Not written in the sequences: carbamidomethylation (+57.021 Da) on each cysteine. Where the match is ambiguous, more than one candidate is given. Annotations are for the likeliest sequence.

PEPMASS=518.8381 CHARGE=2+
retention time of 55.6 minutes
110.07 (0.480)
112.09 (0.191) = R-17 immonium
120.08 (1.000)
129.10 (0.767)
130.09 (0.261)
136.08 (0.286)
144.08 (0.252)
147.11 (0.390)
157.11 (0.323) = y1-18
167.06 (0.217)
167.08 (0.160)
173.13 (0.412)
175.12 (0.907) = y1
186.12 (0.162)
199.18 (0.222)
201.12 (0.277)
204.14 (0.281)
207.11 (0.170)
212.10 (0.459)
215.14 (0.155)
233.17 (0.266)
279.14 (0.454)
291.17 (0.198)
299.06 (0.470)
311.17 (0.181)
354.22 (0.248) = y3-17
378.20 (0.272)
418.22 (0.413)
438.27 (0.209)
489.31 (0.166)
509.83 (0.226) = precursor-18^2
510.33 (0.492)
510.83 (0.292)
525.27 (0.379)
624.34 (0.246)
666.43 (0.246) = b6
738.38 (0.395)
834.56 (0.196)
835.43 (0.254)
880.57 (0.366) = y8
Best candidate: RPLLSVPVR, probable
Modifications: none
Chemical formula: C47H85N15O11
Calculated mass: 1035.6553 Da
Cleavages seen: 3 of 8
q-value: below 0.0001
Order not shown by the fragments: P2-V6, P7-V8

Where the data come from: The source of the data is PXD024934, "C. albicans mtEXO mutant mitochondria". Organism of origin: Candida albicans. Digestion: trypsin. These are HCD spectra acquired on LTQ Orbitrap Elite.